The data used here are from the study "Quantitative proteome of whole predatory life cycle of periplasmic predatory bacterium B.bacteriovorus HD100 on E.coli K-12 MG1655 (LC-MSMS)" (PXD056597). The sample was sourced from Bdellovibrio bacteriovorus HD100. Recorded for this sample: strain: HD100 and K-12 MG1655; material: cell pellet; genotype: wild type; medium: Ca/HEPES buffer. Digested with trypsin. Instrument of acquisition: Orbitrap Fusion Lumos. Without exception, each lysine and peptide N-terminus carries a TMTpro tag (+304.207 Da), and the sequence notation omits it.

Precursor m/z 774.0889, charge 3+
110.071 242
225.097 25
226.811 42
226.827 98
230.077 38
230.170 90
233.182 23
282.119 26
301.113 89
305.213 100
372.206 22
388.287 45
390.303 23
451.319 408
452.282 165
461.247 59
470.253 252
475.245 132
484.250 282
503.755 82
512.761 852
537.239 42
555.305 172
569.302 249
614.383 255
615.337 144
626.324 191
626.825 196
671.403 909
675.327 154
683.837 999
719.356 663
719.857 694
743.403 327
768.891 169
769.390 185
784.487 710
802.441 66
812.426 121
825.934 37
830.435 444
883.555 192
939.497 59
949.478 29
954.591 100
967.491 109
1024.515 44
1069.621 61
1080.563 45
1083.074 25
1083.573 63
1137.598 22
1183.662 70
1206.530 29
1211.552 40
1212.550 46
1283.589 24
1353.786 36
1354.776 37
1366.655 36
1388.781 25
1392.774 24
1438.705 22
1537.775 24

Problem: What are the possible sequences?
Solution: FYQSHGINDAVLGYK [confident]

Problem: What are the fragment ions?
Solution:
451.32  y1
614.38  y2
671.40  y3
784.49  y4
883.56  y5
954.59  y6
1069.62  y7
1183.66  y8
452.28  b1
743.40  b3
830.44  b4
967.49  b5
484.25  b5++
1024.52  b6
512.76  b6++
1137.60  b7
569.30  b7++
626.32  b8++
683.84  b9++
719.36  b10++
768.89  b11++
812.43  b4-H2O
949.48  b5-H2O
475.25  b5-H2O++
503.76  b6-H2O++
675.33  b9-NH3++
802.44  a4
939.50  a5
225.10  internal SH
230.08  internal ND
282.12  internal SHG
301.11  internal NDA
110.07  imm H
305.21  whole tag
626.83  b8++ iso1
719.86  b10++ iso1
769.39  b11++ iso1

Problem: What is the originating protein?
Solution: Serine esterase, putative (estA, Q6MIF3), residues 169 to 183.

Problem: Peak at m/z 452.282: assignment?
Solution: mz=452.282; ion=b1; description=the first residue (F), charge 1+

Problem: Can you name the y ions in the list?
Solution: y1, y2, y3, y4, y5, y6, y7 and y8.